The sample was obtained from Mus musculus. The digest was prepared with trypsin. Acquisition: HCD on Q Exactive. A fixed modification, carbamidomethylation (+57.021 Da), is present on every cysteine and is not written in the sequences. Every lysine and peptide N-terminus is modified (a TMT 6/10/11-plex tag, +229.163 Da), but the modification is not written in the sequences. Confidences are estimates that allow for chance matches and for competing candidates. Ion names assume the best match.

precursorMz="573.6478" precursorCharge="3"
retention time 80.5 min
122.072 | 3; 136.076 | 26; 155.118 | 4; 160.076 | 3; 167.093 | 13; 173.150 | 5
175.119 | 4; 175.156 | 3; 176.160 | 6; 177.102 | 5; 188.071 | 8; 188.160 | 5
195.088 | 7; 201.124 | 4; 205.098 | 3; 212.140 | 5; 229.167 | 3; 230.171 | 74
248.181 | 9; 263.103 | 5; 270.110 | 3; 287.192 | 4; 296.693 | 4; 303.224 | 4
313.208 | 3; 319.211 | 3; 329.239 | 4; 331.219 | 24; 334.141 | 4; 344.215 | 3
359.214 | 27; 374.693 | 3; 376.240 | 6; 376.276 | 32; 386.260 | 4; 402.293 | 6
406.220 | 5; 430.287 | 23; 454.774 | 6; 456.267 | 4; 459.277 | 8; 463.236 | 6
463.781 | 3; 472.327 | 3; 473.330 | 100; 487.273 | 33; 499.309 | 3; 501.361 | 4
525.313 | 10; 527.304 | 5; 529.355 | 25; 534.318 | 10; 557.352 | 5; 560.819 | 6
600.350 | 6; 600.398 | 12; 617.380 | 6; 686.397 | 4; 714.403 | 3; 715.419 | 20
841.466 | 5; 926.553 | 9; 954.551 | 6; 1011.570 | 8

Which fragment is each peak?
376.276 = y1 +K; 473.330 = y2 +P; 331.219 = b1 +T; 430.287 = b2 +V; 529.355 = b3 +V; 600.398 = b4 +A; 715.419 = b5 +D; 841.466 = b7-H3PO4; 954.551 = b8-H3PO4; 1011.570 = b9-H3PO4; 303.224 = a1; 402.293 = a2; 501.361 = a3; 167.093 = internal-GH-CO; 195.088 = internal-GH; 230.171 = cleaved tag

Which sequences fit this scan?
#1 TVVADGS[Phospho]LGHPK	very strong, 99%

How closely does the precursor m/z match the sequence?
The error is +2.7 ppm, given a calculated m/z of 573.6463.

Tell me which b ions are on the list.
b1, b2, b3, b4 and b5.

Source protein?
Isoform 7 of PALM2-AKAP2 fusion protein (Pakap, O54931-7), residues 219 to 230.